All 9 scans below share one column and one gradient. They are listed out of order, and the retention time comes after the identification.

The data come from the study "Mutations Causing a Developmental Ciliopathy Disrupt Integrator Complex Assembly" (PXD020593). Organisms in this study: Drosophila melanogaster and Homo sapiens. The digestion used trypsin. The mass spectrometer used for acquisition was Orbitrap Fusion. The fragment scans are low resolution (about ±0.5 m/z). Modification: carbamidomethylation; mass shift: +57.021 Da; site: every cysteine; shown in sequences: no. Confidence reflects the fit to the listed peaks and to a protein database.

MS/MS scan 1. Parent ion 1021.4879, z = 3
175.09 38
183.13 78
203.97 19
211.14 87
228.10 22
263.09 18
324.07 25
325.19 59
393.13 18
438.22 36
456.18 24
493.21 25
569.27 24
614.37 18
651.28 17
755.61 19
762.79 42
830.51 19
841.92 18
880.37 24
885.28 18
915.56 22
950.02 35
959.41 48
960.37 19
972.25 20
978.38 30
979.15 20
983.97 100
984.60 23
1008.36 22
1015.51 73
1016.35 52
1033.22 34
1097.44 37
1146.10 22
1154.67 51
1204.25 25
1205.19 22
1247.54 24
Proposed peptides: {"LPLNMSVDYISFSAHTDYQQTSEFIR": "99%"}
Ion assignments: 175.09 [y1+], 183.13 [a2+], 211.14 [b2+], 324.07 [b3+], 438.22 [b4+], 569.27 [b5+], 651.28 [y5+], 762.79 [y12++], 841.92 [y14++], 880.37 [y7+], 915.56 [y15++], 950.02 [y16-H2O++], 959.41 [y16++], 983.97 [y25+++], 1008.36 [y8+], 1097.44 [y18++], 1154.67 [y19++], 1204.25 [y20++], 1247.54 [y21++]
Elution time: 31.8 minutes

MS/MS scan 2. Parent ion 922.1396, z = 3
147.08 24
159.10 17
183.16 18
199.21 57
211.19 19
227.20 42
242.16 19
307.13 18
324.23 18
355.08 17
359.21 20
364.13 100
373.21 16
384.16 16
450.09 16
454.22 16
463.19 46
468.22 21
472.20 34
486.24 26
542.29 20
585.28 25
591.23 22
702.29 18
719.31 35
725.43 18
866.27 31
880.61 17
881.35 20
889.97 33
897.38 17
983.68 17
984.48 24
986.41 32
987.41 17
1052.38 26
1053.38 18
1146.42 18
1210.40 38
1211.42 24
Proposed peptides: {"LISTAVSGSVAPLLSSAGTWM(ox)QQVGCK": "99%"}
Ion assignments: 147.08 [y1+], 159.10 [immonium W], 199.21 [a2+], 227.20 [b2+], 307.13 [y2+], 364.13 [y3+], 463.19 [y4+], 468.22 [b5-H2O+], 486.24 [b5+], 542.29 [b12++], 585.28 [b6+], 591.23 [y5+], 702.29 [y6-NH3+], 719.31 [y6+], 866.27 [y7+], 881.35 [y16-NH3++ or y16-H2O++], 889.97 [y16++], 897.38 [b10-H2O+], 986.41 [b11+], 987.41 [b11+ M+1], 1052.38 [y8+], 1053.38 [y8+ M+1], 1210.40 [y10+], 1211.42 [y10+ M+1]
Elution time: 32.2 minutes

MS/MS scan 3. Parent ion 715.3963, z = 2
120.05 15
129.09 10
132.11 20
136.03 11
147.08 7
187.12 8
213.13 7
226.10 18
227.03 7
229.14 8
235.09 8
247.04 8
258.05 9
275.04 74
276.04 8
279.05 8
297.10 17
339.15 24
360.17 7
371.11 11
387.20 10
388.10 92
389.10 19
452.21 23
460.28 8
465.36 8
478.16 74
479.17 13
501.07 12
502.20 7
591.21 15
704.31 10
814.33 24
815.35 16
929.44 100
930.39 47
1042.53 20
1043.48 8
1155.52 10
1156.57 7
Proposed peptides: {"NCLLPQILPSFK": "99%"}
Ion assignments: 120.05 [immonium F], 129.09 [y1-H2O+], 147.08 [y1+], 247.04 [a2+], 258.05 [b2-NH3+], 275.04 [b2+], 360.17 [a3+], 371.11 [b3-NH3+], 388.10 [b3+], 389.10 [b3+ M+1], 460.28 [y4-H2O+], 465.36 [y8++], 478.16 [y4+], 479.17 [y4+ M+1], 501.07 [b4+], 591.21 [y5+], 704.31 [y6+], 814.33 [y7-H2O+], 929.44 [y8+], 930.39 [y8+ M+1], 1042.53 [y9+], 1043.48 [y9+ M+1], 1155.52 [y10+], 1156.57 [y10+ M+1]
Elution time: 31.4 minutes

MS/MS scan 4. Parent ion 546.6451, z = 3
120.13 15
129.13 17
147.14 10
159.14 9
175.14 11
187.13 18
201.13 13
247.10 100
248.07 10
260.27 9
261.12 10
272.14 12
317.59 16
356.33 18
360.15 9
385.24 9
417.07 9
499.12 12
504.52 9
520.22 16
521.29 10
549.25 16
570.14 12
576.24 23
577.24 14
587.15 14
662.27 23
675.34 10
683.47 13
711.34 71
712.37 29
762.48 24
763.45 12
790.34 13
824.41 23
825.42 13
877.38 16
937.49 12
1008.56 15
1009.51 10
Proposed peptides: {"LAHNLLVSDVTSQLK": "99%"}
Ion assignments: 147.14 [y1+], 260.27 [y2+], 549.25 [b5+], 576.24 [y5+], 662.27 [b6+], 675.34 [y6+], 790.34 [y7+], 877.38 [y8+]
Elution time: 22.7 minutes

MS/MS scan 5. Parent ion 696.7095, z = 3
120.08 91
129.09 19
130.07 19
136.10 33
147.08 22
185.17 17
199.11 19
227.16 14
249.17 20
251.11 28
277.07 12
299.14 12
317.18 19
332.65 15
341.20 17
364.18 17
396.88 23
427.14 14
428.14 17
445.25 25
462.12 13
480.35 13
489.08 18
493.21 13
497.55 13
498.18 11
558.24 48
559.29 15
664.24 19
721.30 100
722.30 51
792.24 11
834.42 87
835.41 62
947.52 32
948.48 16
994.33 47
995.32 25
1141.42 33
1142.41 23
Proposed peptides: {"LHLEGNQSDFLIYIQGIK": "99%"}
Ion assignments: 120.08 [immonium F], 129.09 [y1-H2O+], 136.10 [immonium Y], 147.08 [y1+], 251.11 [b2+], 299.14 [y3-H2O+], 317.18 [y3+], 332.65 [b6++], 364.18 [b3+], 396.88 [b7++], 427.14 [y4-H2O+], 428.14 [y4-NH3+], 445.25 [y4+], 493.21 [b4+], 497.55 [b9++], 558.24 [y5+], 559.29 [y5+ M+1], 664.24 [b6+], 721.30 [y6+], 722.30 [y6+ M+1], 792.24 [b7+], 834.42 [y7+], 947.52 [y8+], 948.48 [y8+ M+1], 994.33 [b9+], 995.32 [b9+ M+1], 1141.42 [b10+], 1142.41 [b10+ M+1]
Elution time: 30.3 minutes

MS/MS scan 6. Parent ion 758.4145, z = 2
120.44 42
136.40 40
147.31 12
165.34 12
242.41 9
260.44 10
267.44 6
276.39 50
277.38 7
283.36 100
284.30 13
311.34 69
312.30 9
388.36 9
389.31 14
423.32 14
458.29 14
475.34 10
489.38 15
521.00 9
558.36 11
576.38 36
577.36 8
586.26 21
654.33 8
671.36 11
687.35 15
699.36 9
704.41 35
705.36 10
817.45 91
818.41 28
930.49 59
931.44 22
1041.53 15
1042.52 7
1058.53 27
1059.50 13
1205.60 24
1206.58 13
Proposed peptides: {"YFFQILQSTQIK": "99%"}
Ion assignments: 120.44 [immonium F], 147.31 [y1+], 260.44 [y2+], 283.36 [a2+], 311.34 [b2+], 388.36 [y3+], 458.29 [b3+], 489.38 [y4+], 521.00 [y9-H2O++], 558.36 [a4+ or y5-H2O+], 576.38 [y5+], 577.36 [y5+ M+1], 586.26 [b4+], 671.36 [a5+], 687.35 [y6-NH3+], 699.36 [b5+], 704.41 [y6+], 705.36 [y6+ M+1], 817.45 [y7+], 818.41 [y7+ M+1], 930.49 [y8+], 931.44 [y8+ M+1], 1041.53 [y9-NH3+], 1042.52 [y9-NH3+ M+1], 1058.53 [y9+], 1059.50 [y9+ M+1], 1205.60 [y10+], 1206.58 [y10+ M+1]
Elution time: 30.1 minutes

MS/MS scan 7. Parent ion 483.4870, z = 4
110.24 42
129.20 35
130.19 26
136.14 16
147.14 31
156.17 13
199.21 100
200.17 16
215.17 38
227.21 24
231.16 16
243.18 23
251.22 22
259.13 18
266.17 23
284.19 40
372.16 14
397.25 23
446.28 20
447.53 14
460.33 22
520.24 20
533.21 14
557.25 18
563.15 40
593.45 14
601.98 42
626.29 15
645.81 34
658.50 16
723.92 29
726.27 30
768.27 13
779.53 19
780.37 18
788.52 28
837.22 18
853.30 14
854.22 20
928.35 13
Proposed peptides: {"LLEEMIHHCAANDIHK": "99%"}
Ion assignments: 110.24 [immonium H], 129.20 [y1-H2O+], 147.14 [y1+], 199.21 [a2+], 227.21 [b2+], 266.17 [y2-H2O+], 284.19 [y2+], 397.25 [y3+], 533.21 [y9++], 601.98 [y10++], 626.29 [y5+], 658.50 [y11++], 723.92 [y12++], 768.27 [y7+ or b13++], 779.53 [y13-H2O++], 788.52 [y13++], 853.30 [y14++], 928.35 [y8+]
Elution time: 16.6 minutes

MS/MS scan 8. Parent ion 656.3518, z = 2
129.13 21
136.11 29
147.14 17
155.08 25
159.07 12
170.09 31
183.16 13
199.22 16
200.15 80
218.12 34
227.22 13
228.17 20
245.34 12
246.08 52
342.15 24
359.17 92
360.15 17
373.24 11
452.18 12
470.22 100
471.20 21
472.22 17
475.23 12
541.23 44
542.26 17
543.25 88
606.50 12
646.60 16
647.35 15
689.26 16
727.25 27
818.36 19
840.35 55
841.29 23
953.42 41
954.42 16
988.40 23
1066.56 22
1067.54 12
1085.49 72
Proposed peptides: {"NMLIIADAPPEK": "99%"}
Ion assignments: 129.13 [y1-H2O+], 147.14 [y1+], 218.12 [a2+], 246.08 [b2+], 342.15 [b3-NH3+], 359.17 [b3+], 360.15 [b3+ M+1], 373.24 [y3+], 452.18 [y4-H2O+], 470.22 [y4+], 471.20 [y4+ M+1], 472.22 [b4+], 541.23 [y5+], 542.26 [y5+ M+1], 647.35 [p-H2O++], 727.25 [y7+], 840.35 [y8+], 841.29 [y8+ M+1], 953.42 [y9+], 954.42 [y9+ M+1], 1066.56 [y10+], 1067.54 [y10+ M+1]
Elution time: 22.9 minutes

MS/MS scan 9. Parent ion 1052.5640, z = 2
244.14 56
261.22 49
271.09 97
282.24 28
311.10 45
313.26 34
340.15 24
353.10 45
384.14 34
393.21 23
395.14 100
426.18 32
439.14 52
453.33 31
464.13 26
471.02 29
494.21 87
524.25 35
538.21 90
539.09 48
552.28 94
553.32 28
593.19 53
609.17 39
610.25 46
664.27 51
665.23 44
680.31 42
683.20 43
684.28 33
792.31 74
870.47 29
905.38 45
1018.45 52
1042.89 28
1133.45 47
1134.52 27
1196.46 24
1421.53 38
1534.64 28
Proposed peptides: {"AAQLSVLCQDLIQAVVGYR": "99%"}
Ion assignments: 271.09 [b3+], 384.14 [b4+], 395.14 [y3+], 471.02 [b5+], 494.21 [y4+], 552.28 [b6-H2O+], 593.19 [y5+], 664.27 [y6+], 683.20 [b7+], 792.31 [y7+], 905.38 [y8+], 1018.45 [y9+], 1133.45 [y10+], 1134.52 [y10+ M+1], 1421.53 [y12+], 1534.64 [y13+]
Elution time: 38.1 minutes